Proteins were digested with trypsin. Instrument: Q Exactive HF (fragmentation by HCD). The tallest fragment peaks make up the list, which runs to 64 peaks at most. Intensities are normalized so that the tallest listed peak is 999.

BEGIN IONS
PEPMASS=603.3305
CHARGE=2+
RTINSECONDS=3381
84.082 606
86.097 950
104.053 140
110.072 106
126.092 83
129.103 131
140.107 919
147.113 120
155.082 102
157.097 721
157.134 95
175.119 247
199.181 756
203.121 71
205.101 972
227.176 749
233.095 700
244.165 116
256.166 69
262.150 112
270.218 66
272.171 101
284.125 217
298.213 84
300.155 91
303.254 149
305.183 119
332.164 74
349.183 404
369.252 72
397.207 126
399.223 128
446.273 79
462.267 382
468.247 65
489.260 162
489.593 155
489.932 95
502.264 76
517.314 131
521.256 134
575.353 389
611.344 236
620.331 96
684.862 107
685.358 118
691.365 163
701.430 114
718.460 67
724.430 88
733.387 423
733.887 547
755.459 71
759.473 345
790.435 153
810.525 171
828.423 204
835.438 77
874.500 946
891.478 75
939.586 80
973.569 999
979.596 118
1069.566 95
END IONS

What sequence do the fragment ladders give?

The precursor's neutral mass is 1204.646 Da, given m/z 603.3305 and charge 2+.

For the y series, read from the C-terminus and start from water plus a proton (19.018):
y1 175.119: +156.101 = R
y2 262.150: +87.031 = S
y3 349.183: +87.033 = S
y4 462.267: +113.084 = L/I
y5 575.353: +113.086 = L/I
y ion 759.473: +184.120 = possibly A + L/I (order not shown)
y ion 874.500: +115.027 = D
y ion 973.569: +99.069 = V
From the end of the y ladder to the whole peptide (MH+): 232.08 = possibly M + T (order not shown)

b series, reading in from the N-terminus, initial value a proton (1.007):
b2 233.095: +232.088 = possibly M + T (order not shown)
b3 332.164: +99.069 = V

The steps fix [gap 232.088]VD[gap 184.120]LLSSR, where a mass stands for residues that they leave open. L is written for L/I.

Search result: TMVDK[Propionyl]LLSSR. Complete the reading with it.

232.088: TM, 232.088 by calculation
184.120: K[Propionyl], 184.121 by calculation
Its calculated mass is 1204.649 Da, and the precursor gives 1204.646.

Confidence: 90%
What each peak is: 175.119 (y1), 262.150 (y2), 349.183 (y3), 462.267 (y4), 575.353 (y5), 759.473 (y6), 874.500 (y7), 973.569 (y8), 233.095 (b2), 332.164 (b3), 205.101 (a2), 199.181 (int. LL-CO), 227.176 (int. LL), 270.218 (int. K[Propionyl]L-CO), 298.213 (int. K[Propionyl]L), 300.155 (int. DK[Propionyl]), 399.223 (int. VDK[Propionyl]), 86.097 (immonium L/I), 104.053 (immonium M)